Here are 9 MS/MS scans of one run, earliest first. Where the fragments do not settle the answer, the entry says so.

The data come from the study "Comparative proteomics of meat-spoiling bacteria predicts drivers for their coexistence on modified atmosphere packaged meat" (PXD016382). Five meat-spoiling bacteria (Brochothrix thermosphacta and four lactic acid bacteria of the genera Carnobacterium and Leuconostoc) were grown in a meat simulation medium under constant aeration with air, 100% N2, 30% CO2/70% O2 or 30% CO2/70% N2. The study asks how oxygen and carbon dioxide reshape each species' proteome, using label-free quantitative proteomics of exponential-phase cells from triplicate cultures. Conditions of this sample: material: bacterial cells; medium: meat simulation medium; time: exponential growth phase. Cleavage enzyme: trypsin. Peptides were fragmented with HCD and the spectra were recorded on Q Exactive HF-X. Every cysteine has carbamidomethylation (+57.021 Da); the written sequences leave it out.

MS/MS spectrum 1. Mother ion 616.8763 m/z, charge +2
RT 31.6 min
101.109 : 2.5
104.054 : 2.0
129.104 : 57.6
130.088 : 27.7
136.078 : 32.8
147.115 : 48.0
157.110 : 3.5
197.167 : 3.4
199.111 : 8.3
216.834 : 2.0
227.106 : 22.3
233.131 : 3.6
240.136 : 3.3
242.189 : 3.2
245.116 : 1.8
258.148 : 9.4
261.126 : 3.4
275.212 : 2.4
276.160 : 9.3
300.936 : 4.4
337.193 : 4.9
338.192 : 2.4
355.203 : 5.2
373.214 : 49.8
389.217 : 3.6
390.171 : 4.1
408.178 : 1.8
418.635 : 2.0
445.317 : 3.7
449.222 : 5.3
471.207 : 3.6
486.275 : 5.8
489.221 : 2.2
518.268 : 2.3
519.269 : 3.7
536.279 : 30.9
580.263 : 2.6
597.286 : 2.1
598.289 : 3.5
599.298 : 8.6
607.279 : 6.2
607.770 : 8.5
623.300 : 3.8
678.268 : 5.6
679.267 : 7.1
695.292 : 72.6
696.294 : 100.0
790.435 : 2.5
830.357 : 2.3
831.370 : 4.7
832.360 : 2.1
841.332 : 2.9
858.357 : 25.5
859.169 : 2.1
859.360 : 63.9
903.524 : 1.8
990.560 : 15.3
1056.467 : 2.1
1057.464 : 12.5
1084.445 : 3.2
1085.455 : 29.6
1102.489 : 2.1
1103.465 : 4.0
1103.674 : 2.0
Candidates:
  KISIETDGLKK selected as M+1: medium
Fragment matches: 129.10: y1-H2O, 147.12: y1, 130.09: y1-NH3, 990.56: y9, 445.32: y4, 242.19: b2, 101.11: a1, 790.44: y7, 275.21: y2, 903.52: y8

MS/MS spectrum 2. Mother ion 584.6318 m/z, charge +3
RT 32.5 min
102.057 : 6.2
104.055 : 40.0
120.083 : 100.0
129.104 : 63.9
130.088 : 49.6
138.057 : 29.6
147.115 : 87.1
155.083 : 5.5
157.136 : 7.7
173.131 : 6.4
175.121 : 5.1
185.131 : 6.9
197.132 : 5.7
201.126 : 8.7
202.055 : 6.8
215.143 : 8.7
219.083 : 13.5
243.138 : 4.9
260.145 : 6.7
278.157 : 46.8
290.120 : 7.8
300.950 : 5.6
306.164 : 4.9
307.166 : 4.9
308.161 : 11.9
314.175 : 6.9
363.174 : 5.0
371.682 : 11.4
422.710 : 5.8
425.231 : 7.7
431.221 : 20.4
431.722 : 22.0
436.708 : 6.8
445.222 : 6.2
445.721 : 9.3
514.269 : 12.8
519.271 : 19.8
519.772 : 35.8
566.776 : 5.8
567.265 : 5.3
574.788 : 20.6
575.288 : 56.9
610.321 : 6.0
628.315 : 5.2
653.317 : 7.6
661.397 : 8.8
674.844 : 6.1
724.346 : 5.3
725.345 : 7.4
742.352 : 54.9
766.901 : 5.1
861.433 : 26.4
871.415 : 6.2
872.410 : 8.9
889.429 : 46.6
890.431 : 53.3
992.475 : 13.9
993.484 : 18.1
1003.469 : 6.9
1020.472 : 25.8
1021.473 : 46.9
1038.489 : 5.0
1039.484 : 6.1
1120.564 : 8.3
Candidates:
  AM(+15.99)AIEVSDEQGESLKK selected as M+1: fairly high
Fragment matches: 147.12: y1, 129.10: y1-H2O, 130.09: y1-NH3, 104.06: Imm-M, 219.08: b2, 661.40: y6, 1120.56: y10, 290.12: b3, 102.06: Imm-E, 674.84: y12++, 610.32: y11++, 155.08: b2-CH4SO, 766.90: y14++

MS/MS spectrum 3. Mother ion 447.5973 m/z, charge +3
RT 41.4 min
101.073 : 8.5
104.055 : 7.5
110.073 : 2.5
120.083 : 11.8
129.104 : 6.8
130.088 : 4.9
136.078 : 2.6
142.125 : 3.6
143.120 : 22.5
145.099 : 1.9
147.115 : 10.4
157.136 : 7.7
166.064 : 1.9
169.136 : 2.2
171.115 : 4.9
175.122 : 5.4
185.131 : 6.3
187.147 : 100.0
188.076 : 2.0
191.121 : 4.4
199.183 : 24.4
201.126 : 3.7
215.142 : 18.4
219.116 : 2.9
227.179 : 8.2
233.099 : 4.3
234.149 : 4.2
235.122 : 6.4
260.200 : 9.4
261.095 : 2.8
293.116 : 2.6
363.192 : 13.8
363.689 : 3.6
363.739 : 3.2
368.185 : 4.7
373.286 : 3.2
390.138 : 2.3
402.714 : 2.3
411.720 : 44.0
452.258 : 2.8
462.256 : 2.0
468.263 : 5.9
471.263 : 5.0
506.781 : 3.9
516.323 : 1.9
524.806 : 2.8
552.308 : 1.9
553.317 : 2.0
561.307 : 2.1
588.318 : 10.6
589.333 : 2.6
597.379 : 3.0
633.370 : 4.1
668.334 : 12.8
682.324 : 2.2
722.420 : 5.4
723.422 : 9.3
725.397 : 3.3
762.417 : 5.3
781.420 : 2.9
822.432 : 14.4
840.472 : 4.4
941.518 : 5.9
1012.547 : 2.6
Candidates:
  TLLATDQSHLLK selected as M+1: high
Fragment matches: 187.15: y3++, 199.18: int LL-CO, 215.14: b2, 147.12: y1, 260.20: y2, 101.07: Imm-Q, 227.18: int LL, 157.14: int LA-CO, 129.10: y1-H2O, 185.13: int LA, 941.52: y8, 471.26: y8++, 130.09: y1-NH3, 840.47: y7, 506.78: y9++, 725.40: b7-H2O, 373.29: y3, 597.38: y5, 110.07: Imm-H, 462.26: y8-H2O++

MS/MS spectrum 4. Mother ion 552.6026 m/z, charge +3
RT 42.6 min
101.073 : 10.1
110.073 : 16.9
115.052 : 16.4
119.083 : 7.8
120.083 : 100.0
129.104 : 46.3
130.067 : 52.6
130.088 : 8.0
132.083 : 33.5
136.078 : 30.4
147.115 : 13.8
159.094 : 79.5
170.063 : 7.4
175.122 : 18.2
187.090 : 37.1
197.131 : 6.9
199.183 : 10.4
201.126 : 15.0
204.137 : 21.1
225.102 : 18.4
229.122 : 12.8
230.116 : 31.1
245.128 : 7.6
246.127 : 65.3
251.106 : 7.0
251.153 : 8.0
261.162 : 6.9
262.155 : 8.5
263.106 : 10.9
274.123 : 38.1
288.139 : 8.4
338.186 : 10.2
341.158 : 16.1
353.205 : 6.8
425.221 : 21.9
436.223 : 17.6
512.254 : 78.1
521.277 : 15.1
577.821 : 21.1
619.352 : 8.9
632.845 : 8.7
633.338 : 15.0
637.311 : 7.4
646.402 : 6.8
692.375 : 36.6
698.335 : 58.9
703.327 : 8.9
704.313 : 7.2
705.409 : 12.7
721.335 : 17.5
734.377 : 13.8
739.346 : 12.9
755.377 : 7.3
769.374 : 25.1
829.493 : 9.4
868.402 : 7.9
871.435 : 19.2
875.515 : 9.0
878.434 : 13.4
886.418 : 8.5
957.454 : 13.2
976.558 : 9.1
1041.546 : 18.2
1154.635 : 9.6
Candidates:
  QIHGDTSFAWSYSR selected as M+1: high
Fragment matches: 120.08: Imm-F, 159.09: Imm-W, 512.25: y4, 246.13: int WS-CO, 698.34: y5, 274.12: int WS, 136.08: Imm-Y, 769.37: y6, 425.22: y3, 175.12: y1, 721.34: b7-H2O, 110.07: Imm-H, 341.16: y5-NH3++, 957.45: b9, 739.35: b7, 101.07: a1, 262.16: y2, 886.42: b8, 251.15: int IH, 868.40: b8-H2O, 245.13: y2-NH3, 251.11: int SY

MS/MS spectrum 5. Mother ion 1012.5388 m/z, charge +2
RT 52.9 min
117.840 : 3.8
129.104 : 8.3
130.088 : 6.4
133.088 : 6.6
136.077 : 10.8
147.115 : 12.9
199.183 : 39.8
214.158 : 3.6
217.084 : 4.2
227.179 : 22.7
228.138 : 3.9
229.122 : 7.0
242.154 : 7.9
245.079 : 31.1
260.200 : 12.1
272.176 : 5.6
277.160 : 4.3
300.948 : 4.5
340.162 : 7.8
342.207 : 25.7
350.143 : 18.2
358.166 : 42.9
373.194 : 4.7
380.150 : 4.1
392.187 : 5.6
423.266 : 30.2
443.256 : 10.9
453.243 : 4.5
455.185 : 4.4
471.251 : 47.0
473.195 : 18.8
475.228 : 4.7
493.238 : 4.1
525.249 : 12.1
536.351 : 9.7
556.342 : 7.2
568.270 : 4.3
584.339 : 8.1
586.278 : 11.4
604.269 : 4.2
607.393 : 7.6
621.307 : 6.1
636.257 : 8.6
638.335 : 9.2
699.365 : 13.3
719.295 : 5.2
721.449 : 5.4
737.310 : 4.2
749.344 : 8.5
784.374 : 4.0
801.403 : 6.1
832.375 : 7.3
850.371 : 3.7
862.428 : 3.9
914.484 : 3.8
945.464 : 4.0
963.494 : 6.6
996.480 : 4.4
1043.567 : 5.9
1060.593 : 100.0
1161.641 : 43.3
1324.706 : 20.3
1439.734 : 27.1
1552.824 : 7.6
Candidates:
  IIDELDYTPNQNAIYLK selected as M+1: high
Fragment matches: 1060.59: y9, 471.25: b4, 1161.64: y10, 358.17: int IDE, 199.18: a2, 245.08: int DE, 423.27: y3, 1439.73: y12, 342.21: b3, 227.18: b2, 1324.71: y11, 473.20: int DELD, 699.37: b6, 147.12: y1, 260.20: y2, 525.25: int PNQNA, 443.26: a4, 136.08: Imm-Y, 536.35: y4, 638.34: int PNQNAI, 129.10: y1-H2O, 584.34: b5, 1552.82: y13, 607.39: y5, 556.34: a5, 229.12: int ID, 130.09: y1-NH3, 1043.57: y9-NH3, 392.19: int LDY, 453.24: b4-H2O, 277.16: int IY, 217.08: int DE-CO, 493.24: int LDYT, 380.15: int DYT, 945.46: b8-H2O, 862.43: b7

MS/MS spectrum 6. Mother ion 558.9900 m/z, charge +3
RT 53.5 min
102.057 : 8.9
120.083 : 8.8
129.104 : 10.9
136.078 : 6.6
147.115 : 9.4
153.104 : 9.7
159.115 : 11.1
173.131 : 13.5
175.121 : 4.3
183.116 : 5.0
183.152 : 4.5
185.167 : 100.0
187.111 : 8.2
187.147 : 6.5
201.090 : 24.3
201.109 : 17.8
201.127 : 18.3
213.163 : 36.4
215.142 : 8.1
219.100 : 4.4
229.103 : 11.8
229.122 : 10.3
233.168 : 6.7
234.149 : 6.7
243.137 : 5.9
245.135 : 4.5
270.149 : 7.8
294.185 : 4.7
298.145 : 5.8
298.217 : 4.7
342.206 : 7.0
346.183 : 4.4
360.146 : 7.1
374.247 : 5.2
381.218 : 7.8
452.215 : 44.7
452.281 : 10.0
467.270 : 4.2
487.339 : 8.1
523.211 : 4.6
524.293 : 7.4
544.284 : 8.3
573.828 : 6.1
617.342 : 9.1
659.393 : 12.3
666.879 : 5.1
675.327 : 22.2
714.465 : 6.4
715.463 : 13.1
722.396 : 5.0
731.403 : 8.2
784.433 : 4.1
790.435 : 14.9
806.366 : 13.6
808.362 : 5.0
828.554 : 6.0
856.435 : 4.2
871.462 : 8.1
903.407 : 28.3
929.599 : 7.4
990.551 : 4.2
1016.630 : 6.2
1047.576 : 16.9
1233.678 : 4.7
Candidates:
  IVEVSVGSLMGDAIKR selected as M+1: high
Fragment matches: 185.17: a2, 213.16: b2, 1047.58: y10, 790.44: y7, 659.39: y6, 617.34: y12++, 102.06: Imm-E, 731.40: y14++, 487.34: y4, 524.29: y10++, 342.21: b3, 573.83: y11++, 666.88: y13++, 722.40: y14-H2O++, 1233.68: y12, 175.12: y1, 990.55: y9

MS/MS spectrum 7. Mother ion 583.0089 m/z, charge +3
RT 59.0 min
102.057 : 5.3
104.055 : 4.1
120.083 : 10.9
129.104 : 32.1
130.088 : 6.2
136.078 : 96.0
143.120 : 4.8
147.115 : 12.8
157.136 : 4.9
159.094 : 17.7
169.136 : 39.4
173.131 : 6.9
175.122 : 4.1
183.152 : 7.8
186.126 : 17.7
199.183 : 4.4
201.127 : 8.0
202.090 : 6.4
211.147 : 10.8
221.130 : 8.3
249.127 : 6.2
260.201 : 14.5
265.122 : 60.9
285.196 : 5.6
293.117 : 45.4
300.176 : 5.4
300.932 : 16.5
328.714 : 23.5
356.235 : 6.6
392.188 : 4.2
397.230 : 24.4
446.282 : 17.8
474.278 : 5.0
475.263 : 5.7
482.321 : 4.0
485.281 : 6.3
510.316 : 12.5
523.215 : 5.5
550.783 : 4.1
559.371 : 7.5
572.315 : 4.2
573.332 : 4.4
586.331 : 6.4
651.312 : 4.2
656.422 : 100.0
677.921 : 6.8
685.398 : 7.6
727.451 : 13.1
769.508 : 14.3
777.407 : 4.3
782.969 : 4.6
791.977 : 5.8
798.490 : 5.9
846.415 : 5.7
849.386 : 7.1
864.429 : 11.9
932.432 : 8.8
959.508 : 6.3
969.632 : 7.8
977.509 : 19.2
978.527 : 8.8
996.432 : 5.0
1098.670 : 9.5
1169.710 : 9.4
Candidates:
  YEVGKAESLLPLWLK selected as M+1: high
Fragment matches: 656.42: y5, 136.08: Imm-Y, 265.12: a2, 293.12: b2, 129.10: y1-H2O, 397.23: int PLW, 328.71: y5++, 977.51: b9, 446.28: y3, 159.09: Imm-W, 186.13: int GK, 260.20: y2, 769.51: y6, 727.45: y13++, 147.12: y1, 510.32: int LPLW, 864.43: b8, 211.15: int LP, 1098.67: y9, 1169.71: y10, 201.13: int SL, 969.63: y8, 183.15: int LP-CO, 559.37: y4, 173.13: int SL-CO, 677.92: y12++, 356.24: int VGKA, 130.09: y1-NH3, 791.98: y14++, 846.42: b8-H2O, 285.20: int VGK, 300.18: int LW, 102.06: Imm-E, 782.97: y14-H2O++, 392.19: b3

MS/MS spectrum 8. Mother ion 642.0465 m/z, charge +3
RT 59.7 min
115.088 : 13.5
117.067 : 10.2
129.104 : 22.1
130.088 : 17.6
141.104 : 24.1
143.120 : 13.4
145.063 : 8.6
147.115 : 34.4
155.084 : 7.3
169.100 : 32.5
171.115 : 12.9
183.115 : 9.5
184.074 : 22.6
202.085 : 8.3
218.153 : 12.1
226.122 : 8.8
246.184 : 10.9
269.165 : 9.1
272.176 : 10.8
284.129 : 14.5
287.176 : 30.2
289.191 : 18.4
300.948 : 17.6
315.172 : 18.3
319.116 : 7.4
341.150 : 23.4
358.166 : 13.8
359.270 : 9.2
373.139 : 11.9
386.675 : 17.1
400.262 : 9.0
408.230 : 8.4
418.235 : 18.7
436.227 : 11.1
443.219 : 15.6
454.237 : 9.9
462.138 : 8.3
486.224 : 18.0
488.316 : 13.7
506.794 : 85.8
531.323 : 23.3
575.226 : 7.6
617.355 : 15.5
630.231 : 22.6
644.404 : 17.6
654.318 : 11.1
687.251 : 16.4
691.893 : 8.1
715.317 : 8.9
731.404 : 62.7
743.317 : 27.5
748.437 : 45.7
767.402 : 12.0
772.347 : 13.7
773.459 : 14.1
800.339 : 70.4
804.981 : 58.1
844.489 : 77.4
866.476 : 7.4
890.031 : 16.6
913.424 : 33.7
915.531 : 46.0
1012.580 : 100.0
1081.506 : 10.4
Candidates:
  GSGLILRPDVAAELIEAAK selected as M+1: high
Fragment matches: 844.49: y8, 804.98: y15++, 915.53: y9, 748.44: y14++, 147.12: y1, 287.18: a4, 531.32: y5, 184.07: b3-H2O, 129.10: y1-H2O, 418.24: y4, 289.19: y3, 315.17: b4, 130.09: y1-NH3, 644.40: y6, 890.03: y17++, 218.15: y2, 117.07: a2, 454.24: int PDVAA, 145.06: b2, 202.09: b3, 691.89: y13++

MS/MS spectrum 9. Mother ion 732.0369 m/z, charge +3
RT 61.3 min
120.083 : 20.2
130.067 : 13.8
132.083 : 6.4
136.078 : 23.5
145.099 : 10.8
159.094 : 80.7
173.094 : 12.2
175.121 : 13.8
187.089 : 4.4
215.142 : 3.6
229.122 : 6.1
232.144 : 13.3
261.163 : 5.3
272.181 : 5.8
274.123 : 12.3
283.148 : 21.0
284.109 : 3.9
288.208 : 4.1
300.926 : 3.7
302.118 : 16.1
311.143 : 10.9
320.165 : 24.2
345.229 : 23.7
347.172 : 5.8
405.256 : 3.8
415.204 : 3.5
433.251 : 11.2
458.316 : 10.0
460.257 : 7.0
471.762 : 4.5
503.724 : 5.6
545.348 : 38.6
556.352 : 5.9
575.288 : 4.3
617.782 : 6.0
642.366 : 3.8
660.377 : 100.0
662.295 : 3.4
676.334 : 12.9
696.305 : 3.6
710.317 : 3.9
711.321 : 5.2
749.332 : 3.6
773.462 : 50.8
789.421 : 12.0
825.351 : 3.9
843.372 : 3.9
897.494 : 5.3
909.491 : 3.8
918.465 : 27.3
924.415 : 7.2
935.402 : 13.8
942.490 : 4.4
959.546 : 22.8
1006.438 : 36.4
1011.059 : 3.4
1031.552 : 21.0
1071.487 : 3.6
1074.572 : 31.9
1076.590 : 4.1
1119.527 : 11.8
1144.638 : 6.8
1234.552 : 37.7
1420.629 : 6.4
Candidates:
  YFVDHSGEAIDWLDSIGIR selected as M+1: high
Fragment matches: 660.38: y6, 159.09: Imm-W, 773.46: y7, 545.35: y5, 1234.55: b11, 1006.44: b9, 1074.57: y9, 345.23: y3, 136.08: Imm-Y, 959.55: y8, 283.15: a2, 120.08: Imm-F, 302.12: int DW, 175.12: y1, 935.40: b8, 274.12: int DW-CO, 1119.53: b10, 311.14: b2, 458.32: y4, 1420.63: b12, 229.12: int ID, 617.78: b11++, 503.72: b9++, 471.76: y8-NH3++, 288.21: y2, 642.37: y6-H2O, 749.33: b6, 415.20: int IDW, 662.30: b5